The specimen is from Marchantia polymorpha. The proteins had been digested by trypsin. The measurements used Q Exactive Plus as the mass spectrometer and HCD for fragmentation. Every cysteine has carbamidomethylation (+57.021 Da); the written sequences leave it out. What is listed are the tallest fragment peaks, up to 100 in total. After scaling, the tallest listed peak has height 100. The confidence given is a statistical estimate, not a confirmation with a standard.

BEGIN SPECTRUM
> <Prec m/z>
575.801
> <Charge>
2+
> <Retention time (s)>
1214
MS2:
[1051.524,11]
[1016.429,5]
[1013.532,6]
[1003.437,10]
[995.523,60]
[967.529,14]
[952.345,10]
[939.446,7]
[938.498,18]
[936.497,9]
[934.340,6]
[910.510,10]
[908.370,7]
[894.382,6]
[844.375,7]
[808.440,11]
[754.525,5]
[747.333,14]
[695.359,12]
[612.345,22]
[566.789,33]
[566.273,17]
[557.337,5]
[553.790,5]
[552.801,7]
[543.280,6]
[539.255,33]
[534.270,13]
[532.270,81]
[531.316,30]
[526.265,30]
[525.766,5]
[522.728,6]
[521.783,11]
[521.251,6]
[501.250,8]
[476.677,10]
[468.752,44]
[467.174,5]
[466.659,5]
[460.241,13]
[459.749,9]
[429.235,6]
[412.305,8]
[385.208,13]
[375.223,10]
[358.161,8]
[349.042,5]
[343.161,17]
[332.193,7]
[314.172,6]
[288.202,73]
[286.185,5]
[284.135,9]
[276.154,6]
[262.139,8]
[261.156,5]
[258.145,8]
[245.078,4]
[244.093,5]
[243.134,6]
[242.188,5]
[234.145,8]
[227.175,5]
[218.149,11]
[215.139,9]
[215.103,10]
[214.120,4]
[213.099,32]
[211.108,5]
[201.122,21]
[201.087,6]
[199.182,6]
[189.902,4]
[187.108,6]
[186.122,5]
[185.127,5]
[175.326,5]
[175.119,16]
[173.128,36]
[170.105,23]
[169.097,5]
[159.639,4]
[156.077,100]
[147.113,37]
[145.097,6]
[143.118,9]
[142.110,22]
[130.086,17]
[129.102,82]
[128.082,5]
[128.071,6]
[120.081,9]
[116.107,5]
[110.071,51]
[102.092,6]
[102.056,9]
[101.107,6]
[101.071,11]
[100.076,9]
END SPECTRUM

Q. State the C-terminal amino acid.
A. Histidine (H)

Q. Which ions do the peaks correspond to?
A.
- y1 +H, 156.077
- y2 +G, 213.099
- y3 +A, 284.135
- y6 +PGT, 539.255
- y7 +R, 695.359
- y8 +L, 808.440
- y9 +Q, 936.497
- y9++, 468.752
- y10 +D, 1051.524
- y10++, 526.265
- b2 +VD, 215.103
- b3 +Q, 343.161
- b5 +LR, 612.345
- b9, 938.498
- b10 +G, 995.523
- y6-H2O, 521.251
- y9-H2O++, 459.749
- y9-NH3++, 460.241
- a2, 187.108
- a9, 910.510
- a10, 967.529
- precursor-H2O++, 566.789
- imm. Q, 101.071
- imm. H, 110.071

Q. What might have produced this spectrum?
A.
  VDQLRPGTAGH [almost certain]

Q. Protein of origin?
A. Single-stranded DNA binding protein Ssb-like OB fold domain-containing protein (AXG93_583s1020, A0A176W285), residues 122 to 132 (not unique: other genes encoding it, 1).

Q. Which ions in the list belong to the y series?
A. y1, y2, y3, y6, y7, y8, y9 and y10.

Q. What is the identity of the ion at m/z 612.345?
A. mz=612.345; ion=b5; description=the first 5 residues (VDQLR), charge 1+